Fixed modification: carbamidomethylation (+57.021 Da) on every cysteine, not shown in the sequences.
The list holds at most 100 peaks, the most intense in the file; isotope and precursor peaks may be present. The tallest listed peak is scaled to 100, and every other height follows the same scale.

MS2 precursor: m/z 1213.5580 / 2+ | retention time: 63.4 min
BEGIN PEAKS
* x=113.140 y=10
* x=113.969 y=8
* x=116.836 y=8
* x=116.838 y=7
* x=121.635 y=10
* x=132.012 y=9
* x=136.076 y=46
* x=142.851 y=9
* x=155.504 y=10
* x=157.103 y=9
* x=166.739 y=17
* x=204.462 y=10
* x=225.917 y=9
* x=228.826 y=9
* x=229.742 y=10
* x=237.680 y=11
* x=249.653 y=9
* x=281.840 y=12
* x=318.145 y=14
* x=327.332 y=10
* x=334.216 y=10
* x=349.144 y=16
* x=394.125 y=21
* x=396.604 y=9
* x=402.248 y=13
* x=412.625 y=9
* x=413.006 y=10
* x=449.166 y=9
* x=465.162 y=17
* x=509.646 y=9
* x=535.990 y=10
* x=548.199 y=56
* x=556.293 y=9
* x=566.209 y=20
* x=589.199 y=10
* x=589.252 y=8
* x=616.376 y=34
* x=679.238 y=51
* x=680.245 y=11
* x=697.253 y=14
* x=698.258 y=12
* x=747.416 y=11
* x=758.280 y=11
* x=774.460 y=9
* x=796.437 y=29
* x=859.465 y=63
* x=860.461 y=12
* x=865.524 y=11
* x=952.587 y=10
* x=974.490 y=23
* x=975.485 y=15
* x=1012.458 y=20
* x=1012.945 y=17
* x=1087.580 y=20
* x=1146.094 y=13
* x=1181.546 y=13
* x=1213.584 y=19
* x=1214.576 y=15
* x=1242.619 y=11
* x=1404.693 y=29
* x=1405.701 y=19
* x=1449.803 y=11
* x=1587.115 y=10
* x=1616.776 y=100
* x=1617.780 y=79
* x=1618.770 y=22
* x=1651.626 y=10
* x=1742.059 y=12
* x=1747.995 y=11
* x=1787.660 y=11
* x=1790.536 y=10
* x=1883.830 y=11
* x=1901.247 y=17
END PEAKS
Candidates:
#1 N(+0.98)DYATMLPDSTEIDQDTINRI, probability 99%
Mods: deamidation on N1; Elemental formula: C101H160N26O41S; Bond coverage: 11 of 20; Source protein: Collagen alpha-2(VI) chain (COL6A2, P12110); Position in protein: 214-234; Measured neutral mass: 2425.101 Da; Residues the ladder does not order: N1-Y3, P8-D9, S10-E12, Q15-D16, T17-I18, N19-I21
Identified fragments:
1616.776 → y14
1617.780 → y14 isotope
859.465 → y7
548.199 → b5-18
679.238 → b6-18
136.076 → imm. Y
616.376 → y5
1404.693 → y12
974.490 → y8
1618.770 → y14 2nd isotope
394.125 → b3
1087.580 → y9
566.209 → b5
1405.701 → y12 isotope
465.162 → b4
975.485 → y8 isotope
697.253 → b6
402.248 → y3
698.258 → b6 isotope
860.461 → y7 isotope
680.245 → b6-18 isotope

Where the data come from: This one is from Homo sapiens. Recorded for this sample: clinical group: histologically normal; time: adult; material: lung; extract: basic reversed-phase peptide fractionation; method: basic reversed-phase fractionation, LTQ Orbitrap Velos; fraction: 15. Peptide fragmentation: HCD.